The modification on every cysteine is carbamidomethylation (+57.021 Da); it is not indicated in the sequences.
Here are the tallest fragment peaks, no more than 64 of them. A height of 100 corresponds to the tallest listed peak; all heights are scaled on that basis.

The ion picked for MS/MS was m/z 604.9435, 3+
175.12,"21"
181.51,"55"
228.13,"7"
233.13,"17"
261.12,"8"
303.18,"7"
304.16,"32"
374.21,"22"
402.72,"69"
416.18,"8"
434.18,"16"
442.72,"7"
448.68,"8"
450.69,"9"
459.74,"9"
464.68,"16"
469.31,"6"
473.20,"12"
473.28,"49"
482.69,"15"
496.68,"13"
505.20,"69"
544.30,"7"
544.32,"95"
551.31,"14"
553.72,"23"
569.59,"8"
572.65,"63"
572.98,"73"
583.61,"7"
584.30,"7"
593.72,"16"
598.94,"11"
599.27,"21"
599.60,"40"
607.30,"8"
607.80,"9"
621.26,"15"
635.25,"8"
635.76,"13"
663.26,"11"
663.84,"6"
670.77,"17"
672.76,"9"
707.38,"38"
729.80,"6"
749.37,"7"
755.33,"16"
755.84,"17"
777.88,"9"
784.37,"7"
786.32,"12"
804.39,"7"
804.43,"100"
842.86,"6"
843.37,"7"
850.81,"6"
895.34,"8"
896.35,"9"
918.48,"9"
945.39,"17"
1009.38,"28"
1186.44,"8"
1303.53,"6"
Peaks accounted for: y1 +R at 175.12 | y2 +Q at 303.18 | y3 +A at 374.21 | y4 +V at 473.28 | y5 +A at 544.32 | y6 +Y at 707.38 | y7 +P at 804.43 | y7²⁺ at 402.72 | y8 +N at 918.48 | y8²⁺ at 459.74 | y14²⁺ at 842.86 | b7 at 895.34 | b8 +N at 1009.38 | b8²⁺ at 505.20 | b9²⁺ +P at 553.72 | b10²⁺ +Y at 635.25 | b11²⁺ +A at 670.77 | b8-CH4SO at 945.39 | b8-NH3²⁺ at 496.68 | parent-CH4SO³⁺ at 583.61 | parent-H2O³⁺ at 598.94 | parent-NH3³⁺ at 599.27 | internal-PY-CO at 233.13 | internal-PY at 261.12 | parent-NH3³⁺ iso1 at 599.60 | y14²⁺ iso1 at 843.37
Call: KM[Oxidation]HM[Oxidation]DGYNPYAVAQR, confident, 99%
Modified residues: oxidation on M2 and oxidation on M4
Theoretical neutral mass: 1811.8083 Da
Matched intensity: 56%
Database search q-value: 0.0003
Protein's organism: Chlamydomonas reinhardtii
Observed mass: 1811.809 Da
Stretches of unproven order: M2-Y7

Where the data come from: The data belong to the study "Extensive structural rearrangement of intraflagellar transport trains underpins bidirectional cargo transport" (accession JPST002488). The sample is from Chlamydomonas reinhardtii. Sample details: strain: CC-4422 (dhc1b-3, mt+); genotype: dhc1b-3 temperature-sensitive dynein-2 heavy chain mutant; material: cilia; treatment: 34 °C for 10 hours, in situ DSSO cross-linking; medium: Tris-acetate-phosphate (TAP); extract: DSSO cross-linked peptides, size exclusion chromatography fraction; fraction: SEC B12. The proteins were cleaved with trypsin. For these measurements the instrument was Orbitrap Eclipse.